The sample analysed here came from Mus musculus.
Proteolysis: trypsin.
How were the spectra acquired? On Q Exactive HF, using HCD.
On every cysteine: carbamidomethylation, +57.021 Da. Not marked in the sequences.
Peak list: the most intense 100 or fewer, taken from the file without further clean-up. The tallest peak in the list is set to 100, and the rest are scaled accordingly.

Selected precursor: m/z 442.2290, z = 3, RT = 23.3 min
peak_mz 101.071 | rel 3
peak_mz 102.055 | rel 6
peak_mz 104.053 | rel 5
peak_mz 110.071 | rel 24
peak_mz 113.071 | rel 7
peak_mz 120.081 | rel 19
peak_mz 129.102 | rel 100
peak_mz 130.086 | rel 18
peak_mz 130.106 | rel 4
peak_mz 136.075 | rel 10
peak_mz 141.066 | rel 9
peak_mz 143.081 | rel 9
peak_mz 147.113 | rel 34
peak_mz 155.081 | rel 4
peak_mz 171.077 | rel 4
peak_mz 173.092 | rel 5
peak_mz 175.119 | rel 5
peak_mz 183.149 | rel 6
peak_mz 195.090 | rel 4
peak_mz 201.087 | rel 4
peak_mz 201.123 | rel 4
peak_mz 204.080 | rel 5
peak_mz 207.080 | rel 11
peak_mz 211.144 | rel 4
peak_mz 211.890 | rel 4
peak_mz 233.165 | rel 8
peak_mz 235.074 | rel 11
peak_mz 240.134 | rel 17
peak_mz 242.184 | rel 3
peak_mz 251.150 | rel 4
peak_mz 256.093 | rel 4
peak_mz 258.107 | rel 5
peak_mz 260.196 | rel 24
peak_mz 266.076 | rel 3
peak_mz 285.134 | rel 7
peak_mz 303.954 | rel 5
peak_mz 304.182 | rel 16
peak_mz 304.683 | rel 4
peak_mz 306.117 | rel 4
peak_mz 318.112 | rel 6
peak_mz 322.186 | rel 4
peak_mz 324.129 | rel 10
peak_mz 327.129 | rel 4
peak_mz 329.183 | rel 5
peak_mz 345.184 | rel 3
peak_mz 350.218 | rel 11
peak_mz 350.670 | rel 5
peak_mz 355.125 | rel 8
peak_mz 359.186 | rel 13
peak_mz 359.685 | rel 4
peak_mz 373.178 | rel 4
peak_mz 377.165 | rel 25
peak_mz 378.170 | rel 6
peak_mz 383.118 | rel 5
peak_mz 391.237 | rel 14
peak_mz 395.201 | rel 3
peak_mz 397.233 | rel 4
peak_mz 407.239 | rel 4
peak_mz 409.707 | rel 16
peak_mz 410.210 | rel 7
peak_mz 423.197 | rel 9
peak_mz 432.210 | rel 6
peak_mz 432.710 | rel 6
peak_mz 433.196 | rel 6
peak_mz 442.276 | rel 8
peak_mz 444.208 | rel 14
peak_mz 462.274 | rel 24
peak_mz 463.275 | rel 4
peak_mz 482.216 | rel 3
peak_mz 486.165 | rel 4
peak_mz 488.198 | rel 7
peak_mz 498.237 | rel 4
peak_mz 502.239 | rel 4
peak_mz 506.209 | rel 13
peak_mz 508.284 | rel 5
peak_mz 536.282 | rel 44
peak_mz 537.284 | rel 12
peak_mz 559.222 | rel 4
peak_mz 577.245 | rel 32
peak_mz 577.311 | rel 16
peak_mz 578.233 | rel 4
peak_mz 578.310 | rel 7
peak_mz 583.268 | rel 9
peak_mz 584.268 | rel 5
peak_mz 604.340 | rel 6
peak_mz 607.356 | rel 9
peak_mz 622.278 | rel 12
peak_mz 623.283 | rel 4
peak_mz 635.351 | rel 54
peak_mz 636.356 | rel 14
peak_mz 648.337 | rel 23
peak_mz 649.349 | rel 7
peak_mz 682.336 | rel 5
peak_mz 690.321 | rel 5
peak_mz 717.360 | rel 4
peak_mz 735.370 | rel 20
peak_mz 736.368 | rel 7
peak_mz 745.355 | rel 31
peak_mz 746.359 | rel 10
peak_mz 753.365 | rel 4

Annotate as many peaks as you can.
377.165 is y3 +KDD, 506.209 is y4 +E, 577.245 is y5 +A, 690.321 is y6 +I, 395.201 is y7²⁺ +V, 350.218 is b3 +VLH, 407.239 is b4 +G, 536.282 is b5 +E, 635.351 is b6 +V, 488.198 is y4-H2O, 508.284 is a5, 607.356 is a6, 306.117 is internal-HGE-H2O, 324.129 is internal-HGE, 329.183 is internal-AEK, 423.197 is internal-HGEV, 444.208 is internal-AEKD, 102.055 is immonium E, 110.071 is immonium H, 378.170 is y3 M+1, 537.284 is b5 M+1, 636.356 is b6 M+1

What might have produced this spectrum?
#1 VLHGEVIAEKDD, very strong, 99%
Likely interfering peptide: M[Oxidation]SADAMLK, charge 2, m/z 441.71; its peaks: 147.113 is y1, 235.074 is b2, 260.196 is y2, 391.237 is y3, 462.274 is y4, 648.337 is y6, 735.370 is y7